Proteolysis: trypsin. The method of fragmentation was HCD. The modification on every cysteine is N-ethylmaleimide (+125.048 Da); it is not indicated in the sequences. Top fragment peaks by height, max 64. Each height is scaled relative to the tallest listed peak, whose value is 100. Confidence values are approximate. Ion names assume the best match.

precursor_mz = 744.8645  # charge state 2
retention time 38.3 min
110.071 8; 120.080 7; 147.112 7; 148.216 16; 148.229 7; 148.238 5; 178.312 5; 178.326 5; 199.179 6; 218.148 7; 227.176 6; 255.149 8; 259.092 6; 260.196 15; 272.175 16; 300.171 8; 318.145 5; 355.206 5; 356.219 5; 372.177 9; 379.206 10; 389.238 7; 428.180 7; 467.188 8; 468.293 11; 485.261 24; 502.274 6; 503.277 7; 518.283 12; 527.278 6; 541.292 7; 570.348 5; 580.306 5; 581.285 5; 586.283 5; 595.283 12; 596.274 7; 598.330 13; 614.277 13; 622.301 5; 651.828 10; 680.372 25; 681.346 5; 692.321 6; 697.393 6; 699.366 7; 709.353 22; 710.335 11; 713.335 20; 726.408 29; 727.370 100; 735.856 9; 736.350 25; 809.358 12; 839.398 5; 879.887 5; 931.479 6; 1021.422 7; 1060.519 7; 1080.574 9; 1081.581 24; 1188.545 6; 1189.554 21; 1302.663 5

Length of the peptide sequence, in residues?
12 residues long.

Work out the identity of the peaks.
y1 +K = 147.11, y2 +A = 218.15, y3 +H = 355.21, y4 +L = 468.29, y6 +PD = 680.37, y8 +NH = 931.48, y9 +E = 1060.52, y10 +E = 1189.55, y10++ = 595.28, y11 +L = 1302.66, y11++ = 651.83, b2 +WL = 300.17, b6 = 809.36, b8 +PD = 1021.42, y10-H2O++ = 586.28, a2 = 272.18, precursor-H2O++ = 735.86, precursor-NH3++ = 736.35, LEE internal = 372.18, immonium H = 110.07

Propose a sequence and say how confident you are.
1) WLEENHPDLHAK: 0.99